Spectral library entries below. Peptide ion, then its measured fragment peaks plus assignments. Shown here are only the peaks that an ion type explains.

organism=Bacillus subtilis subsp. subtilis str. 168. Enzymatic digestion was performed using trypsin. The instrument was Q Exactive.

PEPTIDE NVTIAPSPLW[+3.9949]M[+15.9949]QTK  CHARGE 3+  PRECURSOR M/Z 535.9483
129.102 : 30 y1-H2O
130.086 : 6 y1-NH3
147.112 : 24 y1
159.091 : 14 W immonium
186.124 : 100 a2
214.118 : 25 b2
248.158 : 9 y2
297.157 : 12 b3-H2O
358.209 : 5 y3-H2O
410.239 : 8 b4-H2O
462.238 : 7 y7++
499.285 : 14 b5
523.253 : 10 y4
713.319 : 12 y5
826.396 : 11 y6
923.474 : 13 y7
1010.485 : 7 y8
P(correct): 0.90

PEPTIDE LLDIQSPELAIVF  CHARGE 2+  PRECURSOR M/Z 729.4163
102.055 : 4 E immonium
120.081 : 52 F immonium
157.134 : 6 internal-LA-CO
166.086 : 63 y1
185.129 : 12 internal-LA
185.165 : 15 internal-IV-CO
199.180 : 38 a2
201.123 : 13 internal-LD-CO
213.160 : 21 internal-IV
216.099 : 5 internal-QS
227.102 : 18 internal-PE
227.175 : 25 b2
229.117 : 9 internal-LD
242.149 : 10 internal-IQ
243.135 : 5 internal-EL
265.155 : 100 y2
314.134 : 5 internal-SPE
340.187 : 14 internal-PEL
342.202 : 46 b3
357.177 : 10 internal-DIQ
411.223 : 26 internal-PELA
427.290 : 5 a4
455.289 : 5 b4
524.310 : 12 internal-PELAI
583.343 : 15 b5
652.360 : 7 b6-H2O
670.376 : 12 b6
896.474 : 46 b8
1009.559 : 15 b9
1080.603 : 36 b10
P(correct): 0.99

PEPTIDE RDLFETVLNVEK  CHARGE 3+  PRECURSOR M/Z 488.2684
102.055 : 24 E immonium
120.081 : 100 F immonium
129.102 : 31 y1-H2O
130.086 : 12 y1-NH3
147.113 : 36 y1
228.135 : 26 internal-LN
229.118 : 7 internal-DL
258.145 : 15 y2-H2O
272.135 : 15 b2
276.155 : 22 y2
327.202 : 15 internal-VLN
357.224 : 7 a3
375.225 : 8 y3
385.219 : 38 b3
504.294 : 12 a4
532.291 : 47 b4
602.352 : 40 y5
661.331 : 29 b5
701.417 : 11 y6
744.367 : 14 b6-H2O
762.377 : 10 b6
802.467 : 10 y7
P(correct): 0.99